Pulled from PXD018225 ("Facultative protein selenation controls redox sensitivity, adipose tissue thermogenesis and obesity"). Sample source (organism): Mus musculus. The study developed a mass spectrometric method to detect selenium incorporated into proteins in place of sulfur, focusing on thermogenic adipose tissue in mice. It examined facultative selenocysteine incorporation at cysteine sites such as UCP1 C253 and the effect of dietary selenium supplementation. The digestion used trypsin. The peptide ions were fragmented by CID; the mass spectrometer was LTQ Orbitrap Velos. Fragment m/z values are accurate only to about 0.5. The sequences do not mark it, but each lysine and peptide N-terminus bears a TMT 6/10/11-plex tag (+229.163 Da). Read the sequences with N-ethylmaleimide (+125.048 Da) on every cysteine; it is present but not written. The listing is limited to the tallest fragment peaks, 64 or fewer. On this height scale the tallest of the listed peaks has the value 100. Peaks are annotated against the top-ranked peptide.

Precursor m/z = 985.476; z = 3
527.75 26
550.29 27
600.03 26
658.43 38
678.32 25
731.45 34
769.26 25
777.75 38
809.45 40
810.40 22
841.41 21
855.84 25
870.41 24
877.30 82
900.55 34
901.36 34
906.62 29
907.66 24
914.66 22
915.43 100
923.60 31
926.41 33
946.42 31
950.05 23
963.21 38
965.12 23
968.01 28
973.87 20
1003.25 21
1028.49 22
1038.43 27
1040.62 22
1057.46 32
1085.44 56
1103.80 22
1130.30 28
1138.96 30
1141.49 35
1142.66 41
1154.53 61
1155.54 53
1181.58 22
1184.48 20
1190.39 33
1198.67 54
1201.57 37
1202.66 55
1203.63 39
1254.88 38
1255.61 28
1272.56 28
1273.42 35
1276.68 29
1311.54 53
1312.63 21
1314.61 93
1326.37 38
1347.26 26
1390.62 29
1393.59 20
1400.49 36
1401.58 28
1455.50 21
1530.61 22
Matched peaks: y4 = 550.29, y5 +Q = 678.32, y6 +Y = 841.41, y8 +DE = 1085.44, y9 +V = 1184.48, y11 +ES = 1400.49, y15++ = 901.36, y20++ = 1141.49, y22++ +TQ = 1255.61, b5 = 731.45, b8 +PPD = 1040.62, b9 +N = 1154.53, b12 +PGF = 1455.50, b13++ +V = 777.75, b18++ = 1057.46, b19++ +Y = 1138.96, b21++ +QF = 1276.68, b22++ +V = 1326.37, b23++ +E = 1390.62, b16-H2O++ = 926.41, b9 isotope = 1155.54, y11 isotope = 1401.58
Matches:
1. SQTQGPPDNPGFVESVDEYQFVER - 99%
Formula: C127[13C]4H193N32[15N]O45
Bonds covered: 15 of 23
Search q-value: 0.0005
Precursor neutral mass: 2953.406 Da
Residues whose order the peaks leave open: S1-Q2, T3-Q4, P6-D8, P10-F12, E14-S15, D17-E18